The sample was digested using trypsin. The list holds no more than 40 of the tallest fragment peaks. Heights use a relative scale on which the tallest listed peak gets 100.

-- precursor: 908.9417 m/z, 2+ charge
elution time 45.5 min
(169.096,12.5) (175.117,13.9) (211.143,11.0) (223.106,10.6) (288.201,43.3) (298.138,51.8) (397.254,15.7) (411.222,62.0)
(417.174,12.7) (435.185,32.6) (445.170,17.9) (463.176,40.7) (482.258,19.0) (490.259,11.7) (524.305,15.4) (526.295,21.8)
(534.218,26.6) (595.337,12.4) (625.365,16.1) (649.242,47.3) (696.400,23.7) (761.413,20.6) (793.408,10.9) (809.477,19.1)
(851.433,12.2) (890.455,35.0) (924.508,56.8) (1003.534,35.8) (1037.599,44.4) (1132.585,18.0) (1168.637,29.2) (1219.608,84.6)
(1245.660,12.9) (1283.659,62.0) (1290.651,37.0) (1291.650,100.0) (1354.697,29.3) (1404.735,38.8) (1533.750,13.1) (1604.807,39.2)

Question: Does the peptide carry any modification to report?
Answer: Yes. The peptide carries the following: cyclisation to pyroglutamate on the N-terminus.

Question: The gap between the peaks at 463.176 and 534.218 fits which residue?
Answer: Measured gap 71.042 versus residue mass 71.037: a match to alanine (A).

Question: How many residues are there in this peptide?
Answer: 16 residues long.

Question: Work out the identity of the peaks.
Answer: 397.25: y3 | 526.30: y4 | 625.37: y5 | 696.40: y6 | 809.48: y7 | 924.51: y8 | 1037.60: y9 | 1168.64: y10 | 1283.66: y11 | 1354.70: y12 | 1604.81: y14 | 463.18: b4 | 534.22: b5 | 649.24: b6 | 445.17: b4-H2O | 435.19: a4

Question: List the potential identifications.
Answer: [Gln->pyro-Glu]-QTSYADMLDLAVEHIK
Certainty: almost certain
Next best: none in contention
Probably mixed in: IPAEIASEIETAVSDLR/2 at m/z 907.48, with 175.12: y1 | 211.14: b2 | 288.20: y2 | 411.22: b4 | 490.26: y4 | 524.31: b5 | 761.41: y7 | 890.46: y8 | 1003.53: y9 | 1132.59: y10 | 1219.61: y11 | 1290.65: y12